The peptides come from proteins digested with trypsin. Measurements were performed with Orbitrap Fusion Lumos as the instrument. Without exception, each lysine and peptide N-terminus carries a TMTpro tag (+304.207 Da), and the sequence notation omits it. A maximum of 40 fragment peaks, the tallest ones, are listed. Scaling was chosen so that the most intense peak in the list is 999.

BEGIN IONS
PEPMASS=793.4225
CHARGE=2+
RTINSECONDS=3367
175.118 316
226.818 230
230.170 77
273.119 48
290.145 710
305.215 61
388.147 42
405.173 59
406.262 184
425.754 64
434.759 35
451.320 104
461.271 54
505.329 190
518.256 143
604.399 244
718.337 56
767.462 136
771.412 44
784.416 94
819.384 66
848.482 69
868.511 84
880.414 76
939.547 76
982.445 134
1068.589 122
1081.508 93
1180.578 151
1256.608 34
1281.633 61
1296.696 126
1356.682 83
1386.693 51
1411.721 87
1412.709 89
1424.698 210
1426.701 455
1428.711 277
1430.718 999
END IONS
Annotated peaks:
y1 175.118
y2-NH3 273.119
y2 290.145
cleaved tag 305.215
y3-NH3 388.147
y3 405.173
b1 406.262
b2 505.329
y4 518.256
b3 604.399
y6 718.337
b4 767.462
prec-H2O²⁺ 784.416
y7 819.384
b5 868.511
b6 939.547
y8 982.445
b7 1068.589
y9 1081.508
y10 1180.578
b9 1296.696
b10 1411.721
Top hit: TVVYTAEIDDR, probability 99%
Chemical formula: C63[13C]7H113N15[15N]2O24
Calculated monoisotopic mass: 1584.8320 Da
Mass error: -1.0 ppm
Share of listed intensity explained: 52%